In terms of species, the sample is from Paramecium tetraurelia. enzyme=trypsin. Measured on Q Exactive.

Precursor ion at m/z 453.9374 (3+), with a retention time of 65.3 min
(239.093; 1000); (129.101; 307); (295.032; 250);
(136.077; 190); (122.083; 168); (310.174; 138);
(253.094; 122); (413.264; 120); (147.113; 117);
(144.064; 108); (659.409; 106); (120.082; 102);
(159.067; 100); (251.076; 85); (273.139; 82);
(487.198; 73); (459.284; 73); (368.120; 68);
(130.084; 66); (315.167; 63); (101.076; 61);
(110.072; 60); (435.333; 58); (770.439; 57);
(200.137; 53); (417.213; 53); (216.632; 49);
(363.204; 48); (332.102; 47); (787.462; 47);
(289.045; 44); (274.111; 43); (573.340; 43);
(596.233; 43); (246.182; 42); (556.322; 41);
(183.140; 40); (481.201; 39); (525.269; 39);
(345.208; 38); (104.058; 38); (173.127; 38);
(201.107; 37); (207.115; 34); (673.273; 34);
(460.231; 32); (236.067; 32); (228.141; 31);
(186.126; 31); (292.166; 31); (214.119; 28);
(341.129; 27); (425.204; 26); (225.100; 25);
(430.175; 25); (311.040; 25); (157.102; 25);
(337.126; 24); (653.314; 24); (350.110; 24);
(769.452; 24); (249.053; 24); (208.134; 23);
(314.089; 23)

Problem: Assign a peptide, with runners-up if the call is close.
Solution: AKYPIQSINVVK
Confidence: 99%

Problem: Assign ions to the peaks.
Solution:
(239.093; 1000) unassigned; (129.101; 307) y1-H2O+; (295.032; 250) unassigned;
(136.077; 190) imm Y; (122.083; 168) unassigned; (310.174; 138) unassigned;
(253.094; 122) unassigned; (413.264; 120) unassigned; (147.113; 117) y1+;
(144.064; 108) unassigned; (659.409; 106) y6+; (120.082; 102) unassigned;
(159.067; 100) unassigned; (251.076; 85) unassigned; (273.139; 82) unassigned;
(487.198; 73) unassigned; (459.284; 73) y4+; (368.120; 68) unassigned;
(130.084; 66) y1-NH3+; (315.167; 63) unassigned; (101.076; 61) unassigned;
(110.072; 60) unassigned; (435.333; 58) unassigned; (770.439; 57) y7-NH3+;
(200.137; 53) b2+; (417.213; 53) unassigned; (216.632; 49) unassigned;
(363.204; 48) b3+; (332.102; 47) unassigned; (787.462; 47) y7+;
(289.045; 44) unassigned; (274.111; 43) unassigned; (573.340; 43) b5+;
(596.233; 43) unassigned; (246.182; 42) y2+; (556.322; 41) b5-NH3+;
(183.140; 40) unassigned; (481.201; 39) unassigned; (525.269; 39) unassigned;
(345.208; 38) unassigned; (104.058; 38) unassigned; (173.127; 38) y3++;
(201.107; 37) unassigned; (207.115; 34) unassigned; (673.273; 34) unassigned;
(460.231; 32) unassigned; (236.067; 32) unassigned; (228.141; 31) unassigned;
(186.126; 31) unassigned; (292.166; 31) unassigned; (214.119; 28) unassigned;
(341.129; 27) unassigned; (425.204; 26) unassigned; (225.100; 25) unassigned;
(430.175; 25) unassigned; (311.040; 25) unassigned; (157.102; 25) unassigned;
(337.126; 24) unassigned; (653.314; 24) unassigned; (350.110; 24) unassigned;
(769.452; 24) y7-H2O+; (249.053; 24) unassigned; (208.134; 23) unassigned;
(314.089; 23) unassigned